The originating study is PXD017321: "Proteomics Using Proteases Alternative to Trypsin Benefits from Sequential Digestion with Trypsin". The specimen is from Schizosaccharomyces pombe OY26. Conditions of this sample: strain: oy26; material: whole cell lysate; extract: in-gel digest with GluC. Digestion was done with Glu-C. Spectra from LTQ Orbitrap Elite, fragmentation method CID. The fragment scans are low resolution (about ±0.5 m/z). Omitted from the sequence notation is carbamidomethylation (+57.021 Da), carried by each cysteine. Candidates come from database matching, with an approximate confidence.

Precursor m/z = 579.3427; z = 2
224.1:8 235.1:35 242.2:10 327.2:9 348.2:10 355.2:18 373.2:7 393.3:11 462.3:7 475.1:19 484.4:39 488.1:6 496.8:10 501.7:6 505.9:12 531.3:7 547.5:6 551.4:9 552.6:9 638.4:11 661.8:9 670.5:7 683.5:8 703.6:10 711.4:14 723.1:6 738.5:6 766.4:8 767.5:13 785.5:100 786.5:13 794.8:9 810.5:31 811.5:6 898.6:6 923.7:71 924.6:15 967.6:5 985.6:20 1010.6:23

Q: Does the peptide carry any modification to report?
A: No, nothing to report.

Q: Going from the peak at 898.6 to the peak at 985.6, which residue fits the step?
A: That is a gap of 87.0, so it matches serine (S) (residue mass 87.0).

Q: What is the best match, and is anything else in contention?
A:
1) ATSLPKIVLSE (confidence 99%)

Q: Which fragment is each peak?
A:
mz,ion
235.1,y_2
348.2,y_3
785.5,y_7
393.3,y_7++
898.6,y_8
985.6,y_9
373.2,b_4
711.4,b_7
810.5,b_8
923.7,b_9
462.3,b_9++
1010.6,b_10
505.9,b_10++
670.5,y_6-H2O
767.5,y_7-H2O
967.6,y_9-H2O
484.4,y_9-H2O++
242.2,b_3-H2O
355.2,b_4-H2O
683.5,a_7
786.5,y_7 iso1
811.5,b_8 iso1
924.6,b_9 iso1

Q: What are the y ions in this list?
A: y2, y3, y7, y8 and y9.

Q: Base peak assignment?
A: The peak at m/z 785.5 belongs to y_7, i.e. the last 7 residues (PKIVLSE), charge 1+.

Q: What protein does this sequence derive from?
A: Sulfate adenylyltransferase (sua1, P78937), residues 24 to 34.

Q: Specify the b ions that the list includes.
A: b4, b7, b8, b9 and b10.